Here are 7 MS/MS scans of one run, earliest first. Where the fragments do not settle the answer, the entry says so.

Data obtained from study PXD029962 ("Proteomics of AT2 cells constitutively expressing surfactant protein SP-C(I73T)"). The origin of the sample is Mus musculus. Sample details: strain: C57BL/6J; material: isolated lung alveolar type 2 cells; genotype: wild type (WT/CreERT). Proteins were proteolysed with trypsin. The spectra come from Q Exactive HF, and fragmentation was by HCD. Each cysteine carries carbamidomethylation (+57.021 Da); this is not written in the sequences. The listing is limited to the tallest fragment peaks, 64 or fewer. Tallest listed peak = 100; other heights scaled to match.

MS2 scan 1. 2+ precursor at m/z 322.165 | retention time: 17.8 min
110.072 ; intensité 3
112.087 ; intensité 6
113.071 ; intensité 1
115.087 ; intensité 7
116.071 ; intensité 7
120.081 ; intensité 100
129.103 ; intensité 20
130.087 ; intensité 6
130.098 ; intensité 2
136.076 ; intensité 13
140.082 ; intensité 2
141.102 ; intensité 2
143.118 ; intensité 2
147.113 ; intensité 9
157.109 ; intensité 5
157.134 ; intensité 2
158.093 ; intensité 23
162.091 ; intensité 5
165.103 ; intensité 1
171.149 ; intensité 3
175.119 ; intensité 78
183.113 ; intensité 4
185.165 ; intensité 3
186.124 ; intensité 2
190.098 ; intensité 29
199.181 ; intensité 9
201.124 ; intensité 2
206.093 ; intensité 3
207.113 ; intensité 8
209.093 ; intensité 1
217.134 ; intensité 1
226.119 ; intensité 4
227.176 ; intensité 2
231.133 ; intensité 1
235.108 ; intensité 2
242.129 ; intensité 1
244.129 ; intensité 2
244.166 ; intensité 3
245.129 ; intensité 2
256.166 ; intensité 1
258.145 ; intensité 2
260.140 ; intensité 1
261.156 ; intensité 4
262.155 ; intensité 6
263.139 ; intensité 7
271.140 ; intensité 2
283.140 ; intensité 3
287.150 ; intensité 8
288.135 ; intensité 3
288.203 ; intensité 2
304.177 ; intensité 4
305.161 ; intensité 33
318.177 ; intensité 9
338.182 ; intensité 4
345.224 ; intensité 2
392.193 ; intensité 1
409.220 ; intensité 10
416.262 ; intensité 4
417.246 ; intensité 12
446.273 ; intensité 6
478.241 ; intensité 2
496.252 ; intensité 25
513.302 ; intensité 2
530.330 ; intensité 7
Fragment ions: no assignments
Peptide call: unassigned
Neutral mass: 642.315 Da

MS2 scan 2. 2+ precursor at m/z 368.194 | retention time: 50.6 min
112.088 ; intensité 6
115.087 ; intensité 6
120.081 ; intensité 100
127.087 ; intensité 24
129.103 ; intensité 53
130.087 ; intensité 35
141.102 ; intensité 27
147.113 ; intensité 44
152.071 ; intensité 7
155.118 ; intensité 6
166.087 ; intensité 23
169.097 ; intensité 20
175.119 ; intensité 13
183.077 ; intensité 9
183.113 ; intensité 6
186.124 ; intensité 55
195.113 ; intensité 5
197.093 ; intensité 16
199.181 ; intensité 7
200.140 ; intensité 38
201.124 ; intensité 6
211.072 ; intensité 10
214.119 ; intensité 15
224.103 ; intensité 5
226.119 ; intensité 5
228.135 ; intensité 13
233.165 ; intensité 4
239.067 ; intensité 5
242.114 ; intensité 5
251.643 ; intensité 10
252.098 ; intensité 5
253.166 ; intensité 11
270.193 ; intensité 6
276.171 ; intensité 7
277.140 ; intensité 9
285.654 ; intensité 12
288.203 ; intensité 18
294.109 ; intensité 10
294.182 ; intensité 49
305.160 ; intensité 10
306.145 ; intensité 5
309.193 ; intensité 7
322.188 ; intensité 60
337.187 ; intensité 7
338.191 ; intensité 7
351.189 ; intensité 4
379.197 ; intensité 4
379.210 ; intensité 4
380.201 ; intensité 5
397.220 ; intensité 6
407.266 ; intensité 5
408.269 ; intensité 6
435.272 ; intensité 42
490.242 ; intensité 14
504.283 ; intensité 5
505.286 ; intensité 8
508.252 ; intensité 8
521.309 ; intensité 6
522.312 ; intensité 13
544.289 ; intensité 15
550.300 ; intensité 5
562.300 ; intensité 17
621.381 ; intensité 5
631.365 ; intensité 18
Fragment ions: no assignments
Peptide call: none found
Neutral mass: 734.373 Da

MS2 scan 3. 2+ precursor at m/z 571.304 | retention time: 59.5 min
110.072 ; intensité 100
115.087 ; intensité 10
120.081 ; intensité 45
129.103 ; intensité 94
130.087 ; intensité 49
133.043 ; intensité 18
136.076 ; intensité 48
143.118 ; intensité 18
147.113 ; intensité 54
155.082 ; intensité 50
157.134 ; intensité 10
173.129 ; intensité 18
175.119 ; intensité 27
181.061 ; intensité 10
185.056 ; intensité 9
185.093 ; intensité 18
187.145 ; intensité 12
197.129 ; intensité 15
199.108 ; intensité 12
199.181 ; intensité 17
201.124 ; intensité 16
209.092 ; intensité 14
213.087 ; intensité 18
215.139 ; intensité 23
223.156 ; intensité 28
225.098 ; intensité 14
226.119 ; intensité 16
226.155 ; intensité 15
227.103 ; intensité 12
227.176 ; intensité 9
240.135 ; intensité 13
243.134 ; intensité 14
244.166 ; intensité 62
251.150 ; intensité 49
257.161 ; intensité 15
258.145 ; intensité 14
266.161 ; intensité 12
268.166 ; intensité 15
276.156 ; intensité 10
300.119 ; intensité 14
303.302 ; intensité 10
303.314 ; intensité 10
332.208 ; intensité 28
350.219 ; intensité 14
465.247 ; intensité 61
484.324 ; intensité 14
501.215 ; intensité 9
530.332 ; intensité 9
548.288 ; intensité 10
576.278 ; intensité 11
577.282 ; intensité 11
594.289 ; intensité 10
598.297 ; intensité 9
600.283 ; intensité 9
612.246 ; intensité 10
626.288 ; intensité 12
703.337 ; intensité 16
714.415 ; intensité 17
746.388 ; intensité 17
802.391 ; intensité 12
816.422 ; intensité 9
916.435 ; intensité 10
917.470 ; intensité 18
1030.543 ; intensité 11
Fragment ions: no assignments
Peptide call: no peptide assigned
Neutral mass: 1140.593 Da

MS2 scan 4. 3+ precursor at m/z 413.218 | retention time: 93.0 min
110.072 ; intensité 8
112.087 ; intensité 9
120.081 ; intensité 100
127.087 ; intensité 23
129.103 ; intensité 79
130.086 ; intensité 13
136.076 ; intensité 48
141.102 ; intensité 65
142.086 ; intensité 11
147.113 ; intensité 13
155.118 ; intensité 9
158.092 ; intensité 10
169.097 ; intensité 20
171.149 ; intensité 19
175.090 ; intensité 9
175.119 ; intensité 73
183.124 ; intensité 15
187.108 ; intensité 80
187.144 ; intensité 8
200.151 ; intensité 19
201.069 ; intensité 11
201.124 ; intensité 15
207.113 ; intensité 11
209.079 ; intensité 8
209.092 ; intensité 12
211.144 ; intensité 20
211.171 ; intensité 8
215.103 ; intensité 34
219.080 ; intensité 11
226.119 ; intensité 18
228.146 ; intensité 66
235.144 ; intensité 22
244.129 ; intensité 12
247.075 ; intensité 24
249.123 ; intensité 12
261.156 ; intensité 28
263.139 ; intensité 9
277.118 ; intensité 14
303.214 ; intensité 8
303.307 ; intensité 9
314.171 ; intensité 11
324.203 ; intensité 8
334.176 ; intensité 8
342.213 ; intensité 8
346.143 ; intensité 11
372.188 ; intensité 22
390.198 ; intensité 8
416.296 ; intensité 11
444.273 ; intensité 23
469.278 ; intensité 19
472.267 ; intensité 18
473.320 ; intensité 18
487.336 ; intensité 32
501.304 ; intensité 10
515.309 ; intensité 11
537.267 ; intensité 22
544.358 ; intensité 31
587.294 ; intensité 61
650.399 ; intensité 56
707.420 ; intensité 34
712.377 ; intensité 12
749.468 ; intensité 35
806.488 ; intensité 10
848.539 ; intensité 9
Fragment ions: immonium F (120.08), y1-H2O (129.10), b2 (228.15), b5 (587.29), y2 (261.16), a4 (444.27), y3-H2O (372.19), y4 (537.27), a2 (200.15), b4 (472.27), y1 (147.11), y1-NH3 (130.09), y2-NH3 (244.13), immonium R-NH3 (112.09), y3 (390.20)
Peptide call: RAPFDLFENK with an M+1 precursor
Reliability: 0.90
Alternative assignments: none found
Elemental formula: C57H85N15O16 | Neutral mass: 1236.632 Da (M+1 peak) | Residues the ladder does not order: R1-A2, P3-F4

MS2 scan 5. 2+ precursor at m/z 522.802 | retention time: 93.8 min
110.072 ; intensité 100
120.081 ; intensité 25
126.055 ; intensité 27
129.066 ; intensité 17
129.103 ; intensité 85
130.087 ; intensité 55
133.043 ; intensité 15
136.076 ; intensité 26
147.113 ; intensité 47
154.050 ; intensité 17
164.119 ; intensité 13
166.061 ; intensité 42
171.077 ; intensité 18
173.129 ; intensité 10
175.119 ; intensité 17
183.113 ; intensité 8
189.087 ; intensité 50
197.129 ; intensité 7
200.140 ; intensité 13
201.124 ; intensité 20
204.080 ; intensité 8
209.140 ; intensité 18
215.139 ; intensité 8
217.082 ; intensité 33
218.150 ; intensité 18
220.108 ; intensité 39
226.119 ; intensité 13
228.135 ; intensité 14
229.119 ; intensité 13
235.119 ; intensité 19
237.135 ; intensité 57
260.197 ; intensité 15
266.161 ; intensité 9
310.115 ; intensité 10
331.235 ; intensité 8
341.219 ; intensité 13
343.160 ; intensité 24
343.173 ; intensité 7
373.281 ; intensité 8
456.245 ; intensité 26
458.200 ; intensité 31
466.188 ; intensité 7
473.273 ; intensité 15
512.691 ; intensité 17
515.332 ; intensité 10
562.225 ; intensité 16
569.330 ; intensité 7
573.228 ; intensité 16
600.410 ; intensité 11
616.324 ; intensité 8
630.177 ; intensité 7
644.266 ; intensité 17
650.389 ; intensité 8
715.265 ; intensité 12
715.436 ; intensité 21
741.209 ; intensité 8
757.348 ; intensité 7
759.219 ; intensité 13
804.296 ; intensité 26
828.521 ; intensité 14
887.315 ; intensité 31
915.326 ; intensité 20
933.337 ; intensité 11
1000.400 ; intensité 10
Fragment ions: y1-H2O (129.10), y1-NH3 (130.09), a2 (189.09), y1 (147.11), b2 (217.08), y6 (715.44), y2 (260.20), y7 (828.52), y5 (600.41), y3 (373.28)
Peptide call: SEIDLNLIK
Reliability: 0.90
Alternative assignments: none found
Elemental formula: C46H81N11O16 | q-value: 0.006 | Neutral mass: 1043.589 Da | Residues the ladder does not order: S1-E2, L5-N6

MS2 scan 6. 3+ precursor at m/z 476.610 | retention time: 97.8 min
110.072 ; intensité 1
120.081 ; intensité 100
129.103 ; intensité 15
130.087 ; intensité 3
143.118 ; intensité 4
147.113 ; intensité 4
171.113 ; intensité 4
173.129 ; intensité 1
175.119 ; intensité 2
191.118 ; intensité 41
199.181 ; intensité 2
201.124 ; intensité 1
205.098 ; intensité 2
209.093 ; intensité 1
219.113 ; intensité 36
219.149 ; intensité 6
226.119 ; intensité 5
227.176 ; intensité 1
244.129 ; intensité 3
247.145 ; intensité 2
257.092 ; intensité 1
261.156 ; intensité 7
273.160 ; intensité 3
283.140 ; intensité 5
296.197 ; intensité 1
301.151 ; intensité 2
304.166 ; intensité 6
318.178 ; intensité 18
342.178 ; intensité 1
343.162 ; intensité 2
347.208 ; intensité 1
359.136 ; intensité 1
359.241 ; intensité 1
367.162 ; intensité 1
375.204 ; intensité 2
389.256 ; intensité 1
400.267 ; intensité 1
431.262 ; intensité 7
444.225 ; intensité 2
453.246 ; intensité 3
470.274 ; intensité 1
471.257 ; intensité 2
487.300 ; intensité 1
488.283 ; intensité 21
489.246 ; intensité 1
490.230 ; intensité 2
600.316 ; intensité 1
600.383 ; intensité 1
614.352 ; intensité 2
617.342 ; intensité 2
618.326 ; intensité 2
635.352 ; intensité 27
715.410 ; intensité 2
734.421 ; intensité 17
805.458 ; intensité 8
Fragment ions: no assignments
Peptide call: no confident match
Neutral mass: 1426.808 Da
Seems to contain ions of: FAVFGLGNK (2+), giving y1 (147.11), b2 (219.11), y2 (261.16), y3 (318.18), y4 (431.26), y5 (488.28), b6 (635.35), y7 (734.42), y8 (805.46)

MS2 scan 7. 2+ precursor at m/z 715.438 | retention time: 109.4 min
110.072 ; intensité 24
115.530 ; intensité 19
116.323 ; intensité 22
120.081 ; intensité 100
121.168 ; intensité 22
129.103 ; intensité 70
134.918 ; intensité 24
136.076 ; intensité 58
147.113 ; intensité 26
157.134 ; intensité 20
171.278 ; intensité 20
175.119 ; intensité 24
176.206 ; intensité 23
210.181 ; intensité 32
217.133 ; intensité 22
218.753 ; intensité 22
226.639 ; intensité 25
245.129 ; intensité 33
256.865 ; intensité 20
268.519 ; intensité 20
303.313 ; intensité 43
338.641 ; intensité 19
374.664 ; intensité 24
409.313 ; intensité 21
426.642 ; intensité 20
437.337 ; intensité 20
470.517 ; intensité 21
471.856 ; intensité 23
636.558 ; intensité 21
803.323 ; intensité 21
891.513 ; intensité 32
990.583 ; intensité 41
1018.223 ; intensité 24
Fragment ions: no assignments
Peptide call: not identified
Neutral mass: 1428.861 Da